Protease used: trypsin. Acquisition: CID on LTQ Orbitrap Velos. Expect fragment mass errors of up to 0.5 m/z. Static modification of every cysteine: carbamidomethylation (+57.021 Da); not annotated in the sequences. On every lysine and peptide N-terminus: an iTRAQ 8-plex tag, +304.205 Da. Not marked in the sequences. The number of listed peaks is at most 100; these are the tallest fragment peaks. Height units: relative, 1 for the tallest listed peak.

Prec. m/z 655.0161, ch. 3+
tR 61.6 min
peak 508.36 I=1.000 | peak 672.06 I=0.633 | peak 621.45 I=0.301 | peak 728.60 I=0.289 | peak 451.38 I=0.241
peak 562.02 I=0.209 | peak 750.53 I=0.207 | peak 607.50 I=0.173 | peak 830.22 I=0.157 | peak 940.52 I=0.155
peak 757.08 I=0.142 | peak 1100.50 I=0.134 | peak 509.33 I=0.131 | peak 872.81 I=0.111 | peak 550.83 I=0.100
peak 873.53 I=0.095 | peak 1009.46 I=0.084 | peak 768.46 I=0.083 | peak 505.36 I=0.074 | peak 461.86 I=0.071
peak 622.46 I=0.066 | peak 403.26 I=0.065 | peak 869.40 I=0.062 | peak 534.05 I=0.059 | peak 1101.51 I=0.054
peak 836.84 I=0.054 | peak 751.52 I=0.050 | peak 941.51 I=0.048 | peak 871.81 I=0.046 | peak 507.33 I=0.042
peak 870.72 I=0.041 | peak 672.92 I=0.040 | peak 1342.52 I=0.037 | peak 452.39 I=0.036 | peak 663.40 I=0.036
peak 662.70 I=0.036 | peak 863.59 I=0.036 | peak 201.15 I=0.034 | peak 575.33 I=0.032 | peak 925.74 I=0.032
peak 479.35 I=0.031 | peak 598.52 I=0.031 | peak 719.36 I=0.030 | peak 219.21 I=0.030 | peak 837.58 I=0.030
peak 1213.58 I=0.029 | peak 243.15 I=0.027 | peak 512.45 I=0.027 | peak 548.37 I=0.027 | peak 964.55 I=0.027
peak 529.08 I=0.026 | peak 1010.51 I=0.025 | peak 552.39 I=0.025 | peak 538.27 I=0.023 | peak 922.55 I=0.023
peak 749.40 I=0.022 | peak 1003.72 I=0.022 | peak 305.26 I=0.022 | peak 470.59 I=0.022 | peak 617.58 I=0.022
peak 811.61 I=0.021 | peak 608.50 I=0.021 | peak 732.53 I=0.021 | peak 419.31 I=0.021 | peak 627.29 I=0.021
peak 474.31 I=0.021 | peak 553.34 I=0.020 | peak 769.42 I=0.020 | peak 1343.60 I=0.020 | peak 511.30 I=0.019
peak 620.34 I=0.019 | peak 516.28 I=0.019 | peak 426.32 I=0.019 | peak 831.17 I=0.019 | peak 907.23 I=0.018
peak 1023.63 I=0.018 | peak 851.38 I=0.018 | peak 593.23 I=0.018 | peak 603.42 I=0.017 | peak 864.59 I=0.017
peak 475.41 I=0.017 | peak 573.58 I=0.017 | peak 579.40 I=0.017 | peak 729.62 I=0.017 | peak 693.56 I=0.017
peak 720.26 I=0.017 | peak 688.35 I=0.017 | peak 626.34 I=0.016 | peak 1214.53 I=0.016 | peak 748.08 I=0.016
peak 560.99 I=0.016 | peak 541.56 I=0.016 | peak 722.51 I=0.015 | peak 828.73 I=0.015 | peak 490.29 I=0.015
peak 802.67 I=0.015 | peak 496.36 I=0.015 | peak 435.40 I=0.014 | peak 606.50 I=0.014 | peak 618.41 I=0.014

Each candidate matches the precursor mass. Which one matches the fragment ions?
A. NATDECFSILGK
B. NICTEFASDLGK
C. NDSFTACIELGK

NDSFTACIELGK (C). Compare the matched b and y ions: 6 for A, 6 for B and 17 for C.

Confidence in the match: 99%
Labelled peaks: b1 (419.31), y1 (451.38), y1 13C (452.39), b6-18(2+) (461.86), y2 (508.36), y2 13C (509.33), y6(2+) (512.45), b7(2+) (550.83), b8(2+) (607.50), y3 (621.45), y3 13C (622.46), y9(2+) or b9(2+) (672.06), b10-18(2+) (719.36), b10(2+) (728.60), y4-18 (732.53), y4 (750.53), y4 13C (751.52), b11(2+) (757.08), b4 (768.46), b4 13C (769.42), y5 (863.59), y5 13C (864.59), b5 (869.40), b6 (940.52), b6 13C (941.51), y6 (1023.63), b7 (1100.50), b7 13C (1101.51), b8 (1213.58), b8 13C (1214.53)